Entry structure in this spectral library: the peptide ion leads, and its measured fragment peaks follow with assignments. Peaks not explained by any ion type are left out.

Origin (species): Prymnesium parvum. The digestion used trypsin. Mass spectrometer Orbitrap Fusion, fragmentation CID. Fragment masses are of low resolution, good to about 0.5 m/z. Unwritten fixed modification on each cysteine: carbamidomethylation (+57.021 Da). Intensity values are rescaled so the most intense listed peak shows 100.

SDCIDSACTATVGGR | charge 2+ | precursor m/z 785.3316
272.08 <11> <y3-NH3+>; 289.16 <62> <y3+>; 363.16 <23> <b3+>; 371.21 <5> <y4-NH3+>; 388.24 <27> <y4+>; 389.17 <7> <y4+ iso1>; 411.27 <4> <y8++>; 458.23 <4> <b4-H2O+>
476.12 <9> <b4+>; 489.20 <41> <y5+>; 543.38 <6> <y6-NH3+>; 560.31 <35> <y6+>; 573.23 <10> <b5-H2O+>; 591.34 <21> <b5+>; 661.36 <31> <y7+>; 678.31 <9> <b6+>
684.31 <27> <y13++>; 731.30 <20> <b7-H2O+>; 749.22 <36> <b7+>; 776.27 <54> <p-H2O++>; 821.41 <89> <y8+>; 892.60 <35> <y9+>; 961.48 <6> <y10-H2O+>; 979.56 <60> <y10+>
1010.40 <13> <b9+>; 1063.38 <17> <b10-H2O+>; 1081.45 <23> <b10+>; 1094.50 <100> <y11+>; 1164.35 <12> <b11-H2O+>; 1182.38 <10> <b11+>; 1207.54 <14> <y12+>; 1263.52 <42> <b12-H2O+>
1281.47 <34> <b12+>; 1338.66 <4> <b13+>
Match probability: 0.99

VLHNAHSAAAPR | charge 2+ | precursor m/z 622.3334
272.22 <17> <y2+>; 343.14 <14> <y3+>; 350.26 <29> <b3+>; 414.20 <18> <y4+>; 464.23 <22> <b4+>; 516.24 <100> <y10++>; 535.27 <45> <b5+>; 536.31 <9> <b5+ iso1>
572.37 <27> <y6+>; 613.47 <31> <p-H2O++>; 655.38 <20> <b6-NH3+>; 709.36 <46> <y7+>; 763.34 <8> <y8-NH3+>; 780.33 <31> <y8+>; 781.21 <14> <y8+ iso1>; 894.35 <35> <y9+>
972.47 <23> <b10+>; 973.40 <10> <b10+ iso1>
Match probability: 0.99

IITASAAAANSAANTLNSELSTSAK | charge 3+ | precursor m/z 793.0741
305.25 <16> <y3+>; 328.25 <7> <b3+>; 381.26 <10> <b4-H2O+>; 399.32 <8> <b4+>; 406.21 <34> <y4+>; 486.30 <10> <b5+>; 493.26 <35> <y5+>; 557.39 <28> <b6+>
606.38 <26> <y6+>; 628.50 <29> <b7+>; 632.76 <10> <y12++>; 664.85 <23> <b15++>; 668.33 <7> <y13++>; 681.41 <16> <b8-H2O+>; 699.45 <31> <b8+>; 712.35 <46> <b16-H2O++>
721.44 <18> <b16++>; 735.46 <19> <y7+>; 747.40 <8> <y15++>; 752.44 <9> <b9-H2O+>; 778.43 <7> <b17++>; 839.92 <28> <y17++>; 866.47 <13> <b10-H2O+ or y18-H2O++>; 875.49 <18> <y18++>
884.48 <10> <b10+>; 886.40 <11> <b19++>; 911.00 <25> <y19++>; 919.50 <13> <y9-NH3+>; 936.49 <100> <y9+>; 937.55 <32> <y9+ iso1>; 942.98 <21> <b20++>; 946.54 <8> <y20++>
971.60 <11> <b11+>; 986.51 <13> <b21++>; 1042.58 <7> <b12+>; 1049.58 <32> <y10+>; 1071.52 <6> <b23-H2O++>; 1076.05 <34> <y23++>; 1107.28 <7> <b24-H2O++>; 1113.65 <9> <b13+>
1150.61 <11> <y11+>; 1227.61 <8> <b14+>; 1264.64 <10> <y12+>; 1335.68 <8> <y13+>
Match probability: 0.99

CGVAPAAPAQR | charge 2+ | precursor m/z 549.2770
218.13 <8> <b2+>; 289.15 <7> <a3+>; 317.18 <70> <b3+>; 374.26 <5> <y3+>; 388.18 <56> <b4+>; 389.24 <9> <b4+ iso1>; 471.28 <19> <y4+>; 472.18 <6> <y4+ iso1>
485.33 <7> <b5+>; 486.16 <3> <b5+ iso1>; 540.24 <91> <p-H2O++>; 710.40 <100> <y7+>; 711.42 <35> <y7+ iso1>; 724.41 <3> <b8+>; 781.46 <32> <y8+>; 782.46 <17> <y8+ iso1>
Match probability: 0.99